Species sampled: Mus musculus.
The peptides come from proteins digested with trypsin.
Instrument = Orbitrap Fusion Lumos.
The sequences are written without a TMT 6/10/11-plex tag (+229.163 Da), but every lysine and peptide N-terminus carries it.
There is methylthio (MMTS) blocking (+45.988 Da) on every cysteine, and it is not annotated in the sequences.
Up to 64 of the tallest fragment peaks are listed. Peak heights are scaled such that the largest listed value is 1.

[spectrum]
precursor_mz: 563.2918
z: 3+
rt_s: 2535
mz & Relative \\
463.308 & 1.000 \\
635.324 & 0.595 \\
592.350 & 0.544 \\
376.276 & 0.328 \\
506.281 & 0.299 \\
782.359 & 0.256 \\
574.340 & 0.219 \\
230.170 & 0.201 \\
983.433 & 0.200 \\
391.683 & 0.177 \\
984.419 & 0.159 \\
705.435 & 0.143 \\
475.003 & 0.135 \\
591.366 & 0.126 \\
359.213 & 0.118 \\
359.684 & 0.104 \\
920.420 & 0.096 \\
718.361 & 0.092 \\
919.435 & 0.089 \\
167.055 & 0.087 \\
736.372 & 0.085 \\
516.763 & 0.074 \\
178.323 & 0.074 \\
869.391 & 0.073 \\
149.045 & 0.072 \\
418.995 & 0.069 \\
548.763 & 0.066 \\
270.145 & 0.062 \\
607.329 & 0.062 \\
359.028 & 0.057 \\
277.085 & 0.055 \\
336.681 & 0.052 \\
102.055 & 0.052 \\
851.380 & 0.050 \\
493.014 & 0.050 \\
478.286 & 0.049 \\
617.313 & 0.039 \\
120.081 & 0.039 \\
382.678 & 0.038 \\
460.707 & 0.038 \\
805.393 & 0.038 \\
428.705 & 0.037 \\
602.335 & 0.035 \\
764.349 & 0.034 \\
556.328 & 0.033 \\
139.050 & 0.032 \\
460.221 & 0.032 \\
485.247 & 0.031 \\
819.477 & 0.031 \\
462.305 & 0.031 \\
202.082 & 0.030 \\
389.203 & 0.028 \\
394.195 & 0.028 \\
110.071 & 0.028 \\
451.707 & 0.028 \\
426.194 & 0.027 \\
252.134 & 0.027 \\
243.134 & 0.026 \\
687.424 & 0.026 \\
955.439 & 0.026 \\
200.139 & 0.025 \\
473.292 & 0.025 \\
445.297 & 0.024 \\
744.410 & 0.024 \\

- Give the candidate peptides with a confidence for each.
  EFEM[+15.9949]SNLQ[+0.9840]SK [confident]

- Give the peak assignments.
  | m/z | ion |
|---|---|
| 376.276 | y1 |
| 463.308 | y2 |
| 592.350 | y3 |
| 705.435 | y4 |
| 819.477 | y5 |
| 359.213 | b1 |
| 506.281 | b2 |
| 635.324 | b3 |
| 782.359 | b4 |
| 869.391 | b5 |
| 983.433 | b6 |
| 445.297 | y2-H2O |
| 574.340 | y3-H2O |
| 687.424 | y4-H2O |
| 617.313 | b3-H2O |
| 718.361 | b4-CH4SO |
| 764.349 | b4-H2O |
| 805.393 | b5-CH4SO |
| 851.380 | b5-H2O |
| 919.435 | b6-CH4SO |
| 478.286 | a2 |
| 607.329 | a3 |
| 955.439 | a6 |
| 202.082 | int. SN |
| 243.134 | int. LQ[+0.9840] |
| 277.085 | int. EM[+15.9949] |
| 102.055 | immonium E |
| 120.081 | immonium F |
| 230.170 | cleaved tag |

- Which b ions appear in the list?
  b1, b2, b3, b4, b5 and b6.

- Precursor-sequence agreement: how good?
  The error is -0.3 ppm, given a calculated m/z of 563.2920.